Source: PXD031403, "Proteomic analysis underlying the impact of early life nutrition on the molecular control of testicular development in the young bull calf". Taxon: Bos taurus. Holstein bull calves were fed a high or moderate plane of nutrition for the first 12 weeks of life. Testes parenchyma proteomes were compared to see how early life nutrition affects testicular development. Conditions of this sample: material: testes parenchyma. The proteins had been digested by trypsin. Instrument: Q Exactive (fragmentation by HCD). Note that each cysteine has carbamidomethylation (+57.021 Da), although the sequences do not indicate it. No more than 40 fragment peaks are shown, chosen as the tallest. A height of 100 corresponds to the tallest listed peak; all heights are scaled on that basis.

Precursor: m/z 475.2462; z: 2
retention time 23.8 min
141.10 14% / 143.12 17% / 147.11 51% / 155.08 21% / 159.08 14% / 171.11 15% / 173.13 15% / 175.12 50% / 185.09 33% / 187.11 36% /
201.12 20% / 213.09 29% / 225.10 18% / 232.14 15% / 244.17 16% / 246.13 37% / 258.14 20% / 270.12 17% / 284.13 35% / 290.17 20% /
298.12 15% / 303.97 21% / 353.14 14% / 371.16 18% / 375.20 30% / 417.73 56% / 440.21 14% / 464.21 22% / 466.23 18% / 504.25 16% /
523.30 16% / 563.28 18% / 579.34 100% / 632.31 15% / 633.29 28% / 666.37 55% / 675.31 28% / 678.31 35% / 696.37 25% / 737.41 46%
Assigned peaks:
175.12  y1 +R
232.14  y2 +G
579.34  y5 +PHI
290.17  y5 2+
666.37  y6 +S
737.41  y7 +A
417.73  y8 2+ +P
213.09  b2 +DP
284.13  b3 +A
371.16  b4 +S
353.14  b4-H2O
185.09  a2
143.12  internal IG-CO
159.08  internal AS
171.11  internal IG
Rank 1: DPASPHIGR 0.99
Mods: none
Formula: C40H64N14O13
Precursor error: +0.1 ppm
Explained intensity: 48%
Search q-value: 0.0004
Protein: Supervillin (SVIL, O46385)
Organism: Bos taurus
Observed mass: 948.478 Da
Stretches of unproven order: P5-I7